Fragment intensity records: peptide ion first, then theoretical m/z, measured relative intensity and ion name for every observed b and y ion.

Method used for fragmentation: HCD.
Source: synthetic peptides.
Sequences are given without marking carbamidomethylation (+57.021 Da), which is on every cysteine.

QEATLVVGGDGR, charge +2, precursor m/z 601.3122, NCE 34
<peaks>
#1 1073.56, 3 "y11"
#2 944.52, 18 "y10"
#3 873.48, 15 "y9"
#4 772.43, 16 "y8"
#5 659.35, 31 "y7"
#6 560.28, 32 "y6"
#7 461.21, 23 "y5"
#8 430.19, 3 "b4"
#9 404.19, 3 "y4"
#10 347.17, 2 "y3"
#11 329.15, 15 "b3"
#12 258.11, 7 "b2"
#13 232.14, 21 "y2"
#14 175.12, 100 "y1"
</peaks>

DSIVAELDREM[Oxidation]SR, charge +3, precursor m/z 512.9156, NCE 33
<peaks>
#1 711.36, 2 "y12^2"
#2 667.84, 21 "y11^2"
#3 611.30, 100 "y10^2"
#4 561.76, 85 "y9^2"
#5 526.25, 14 "y8^2"
#6 461.72, 9 "y7^2"
#7 415.22, 2 "b4"
#8 409.19, 2 "y3"
#9 405.18, 1 "y6^2"
#10 347.67, 14 "y5^2"
#11 316.15, 9 "b3"
#12 203.07, 16 "b2"
#13 175.12, 15 "y1"
</peaks>

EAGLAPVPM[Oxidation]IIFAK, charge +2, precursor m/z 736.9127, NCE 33
<peaks>
#1 1102.63, 8 "y10"
#2 1031.60, 31 "y9"
#3 835.47, 52 "y7"
#4 638.35, 8 "b7"
#5 591.39, 6 "y5"
#6 478.30, 18 "y4"
#7 442.23, 25 "b5"
#8 418.24, 11 "y7^2"
#9 371.19, 23 "b4"
#10 365.22, 24 "y3"
#11 258.11, 80 "b3"
#12 218.15, 7 "y2"
#13 201.09, 21 "b2"
#14 147.11, 100 "y1"
</peaks>

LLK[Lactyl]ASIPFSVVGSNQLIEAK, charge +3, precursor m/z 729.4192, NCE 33
<peaks>
#1 1488.81, 1 "y14"
#2 1391.75, 2 "y13"
#3 1244.68, 8 "y12"
#4 1157.65, 6 "y11"
#5 1128.67, 1 "b10"
#6 1058.58, 47 "y10"
#7 985.05, 1 "b18^2"
#8 959.52, 100 "y9"
#9 902.49, 21 "y8"
#10 880.48, 1 "y17^2"
#11 844.96, 1 "y16^2"
#12 815.46, 9 "y7"
#13 795.50, 2 "b7"
#14 744.91, 1 "y14^2"
#15 701.42, 6 "y6"
#16 698.44, 47 "b6"
#17 696.38, 1 "y13^2"
#18 686.40, 1 "b13^2"
#19 585.36, 15 "b5"
#20 579.33, 1 "y11^2"
#21 573.36, 11 "y5"
#22 529.80, 3 "y10^2"
#23 515.30, 2 "b9^2"
#24 498.33, 18 "b4"
#25 471.79, 1 "b8^2"
#26 460.28, 20 "y4"
#27 451.75, 1 "y8^2"
#28 427.29, 23 "b3"
#29 408.23, 1 "y7^2"
#30 398.25, 12 "b7^2"
#31 349.73, 1 "b6^2"
#32 347.19, 21 "y3"
#33 227.18, 33 "b2"
#34 218.15, 18 "y2"
#35 147.11, 9 "y1"
</peaks>

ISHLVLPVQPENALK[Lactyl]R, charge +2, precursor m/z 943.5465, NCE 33
<peaks>
#1 1548.91, 7 "y13"
#2 1435.83, 22 "y12"
#3 1336.76, 36 "y11"
#4 1223.67, 100 "y10"
#5 1126.62, 3 "y9"
#6 1027.55, 4 "y8"
#7 987.60, 1 "b9"
#8 899.49, 13 "y7"
#9 859.54, 1 "b8"
#10 843.49, 1 "y14^2"
#11 673.40, 4 "y5"
#12 668.88, 1 "y11^2"
#13 663.42, 12 "b6"
#14 612.34, 1 "y10^2"
#15 559.36, 1 "y4"
#16 550.33, 36 "b5"
#17 488.32, 1 "y3"
#18 451.27, 28 "b4"
#19 375.24, 1 "y2"
#20 338.18, 41 "b3"
#21 201.12, 1 "b2"
#22 175.12, 4 "y1"
</peaks>

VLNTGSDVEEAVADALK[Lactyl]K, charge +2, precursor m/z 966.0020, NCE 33
<peaks>
#1 1718.84, 12 "y16"
#2 1604.80, 31 "y15"
#3 1503.75, 60 "y14"
#4 1446.73, 31 "y13"
#5 1359.70, 37 "y12"
#6 1244.67, 36 "y11"
#7 1145.60, 100 "y10"
#8 1115.52, 5 "b11"
#9 1016.56, 56 "y9"
#10 887.52, 60 "y8"
#11 816.48, 46 "y7"
#12 717.41, 87 "y6"
#13 687.33, 11 "b7"
#14 646.38, 45 "y5"
#15 531.35, 55 "y4"
#16 485.27, 5 "b5"
#17 460.31, 24 "y3"
#18 428.25, 15 "b4"
#19 347.23, 75 "y2"
#20 327.20, 28 "b3"
#21 213.16, 54 "b2"
#22 147.11, 31 "y1"
</peaks>

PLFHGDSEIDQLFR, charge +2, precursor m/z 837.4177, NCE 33
<peaks>
#1 1576.78, 3 "y13"
#2 1463.69, 11 "y12"
#3 1316.62, 34 "y11"
#4 1239.56, 2 "b11"
#5 1179.56, 100 "y10"
#6 1122.54, 17 "y9"
#7 1111.51, 7 "b10"
#8 1007.52, 31 "y8"
#9 996.48, 2 "b9"
#10 920.48, 5 "y7"
#11 883.39, 4 "b8"
#12 791.44, 10 "y6"
#13 788.89, 5 "y13^2"
#14 732.35, 16 "y12^2"
#15 678.36, 9 "y5"
#16 667.32, 3 "b6"
#17 658.82, 60 "y11^2"
#18 620.29, 2 "b11^2"
#19 563.33, 39 "y4"
#20 552.29, 4 "b5"
#21 495.27, 7 "b4"
#22 435.27, 3 "y3"
#23 358.21, 8 "b3"
#24 322.19, 5 "y2"
#25 211.14, 38 "b2"
#26 175.12, 16 "y1"
</peaks>

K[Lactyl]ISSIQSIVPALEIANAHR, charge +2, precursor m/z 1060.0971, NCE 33
<peaks>
#1 1805.99, 8 "y17"
#2 1718.95, 4 "y16"
#3 1631.92, 5 "y15"
#4 1518.84, 23 "y14"
#5 1390.78, 28 "y13"
#6 1303.75, 13 "y12"
#7 1190.66, 43 "y11"
#8 1091.60, 100 "y10"
#9 994.54, 4 "y9"
#10 923.51, 4 "y8"
#11 816.45, 3 "b7"
#12 810.42, 4 "y7"
#13 729.41, 1 "b6"
#14 681.38, 6 "y6"
#15 601.36, 3 "b5"
#16 568.30, 4 "y5"
#17 546.30, 1 "y10^2"
#18 497.26, 3 "y4"
#19 488.27, 8 "b4"
#20 401.24, 17 "b3"
#21 314.21, 17 "b2"
#22 312.18, 3 "y2"
#23 175.12, 8 "y1"
</peaks>